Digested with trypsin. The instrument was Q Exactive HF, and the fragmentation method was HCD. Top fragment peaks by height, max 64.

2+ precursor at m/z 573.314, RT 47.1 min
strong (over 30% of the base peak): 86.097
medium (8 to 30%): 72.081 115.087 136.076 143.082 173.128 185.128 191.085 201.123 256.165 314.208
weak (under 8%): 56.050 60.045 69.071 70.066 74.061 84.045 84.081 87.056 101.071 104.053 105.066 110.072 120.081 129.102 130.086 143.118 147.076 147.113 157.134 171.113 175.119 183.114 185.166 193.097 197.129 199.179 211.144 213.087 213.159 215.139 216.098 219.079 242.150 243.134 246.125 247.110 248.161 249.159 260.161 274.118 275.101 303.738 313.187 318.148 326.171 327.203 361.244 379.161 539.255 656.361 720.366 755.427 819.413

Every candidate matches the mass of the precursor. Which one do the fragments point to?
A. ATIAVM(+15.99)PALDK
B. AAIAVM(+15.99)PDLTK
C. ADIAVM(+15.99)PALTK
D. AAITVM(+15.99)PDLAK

B. b and y ions matched in the spectrum: 1 for A, 7 for B, 3 for C and 3 for D.

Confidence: 0.99
Peak labels:
| m/z | ion |
|---|---|
| 147.113 | y(1) |
| 248.161 | y(2) |
| 361.244 | y(3) |
| 720.366 | y(6) |
| 143.082 | b(2) |
| 256.165 | b(3) |
| 327.203 | b(4) |
| 129.102 | y(1)-H2O |
| 130.086 | y(1)-NH3 |
| 656.361 | y(6)-CH4SO |
| 755.427 | y(7)-CH4SO |
| 115.087 | a(2) |
| 143.118 | internal-AV-CO |
| 157.134 | internal-AI-CO |
| 171.113 | internal-AV |
| 185.128 | internal-AI |
| 197.129 | internal-LT-H2O |
| 213.087 | internal-PD |
| 215.139 | internal-LT |
| 247.110 | internal-VM(+15.99) |
| 318.148 | internal-AVM(+15.99) |
| 326.171 | internal-PDL |
| 70.066 | Imm-P |
| 72.081 | Imm-V |
| 74.061 | Imm-T |
| 84.081 | Imm-K-NH3 |
| 86.097 | Imm-L/I |
| 104.053 | Imm-M |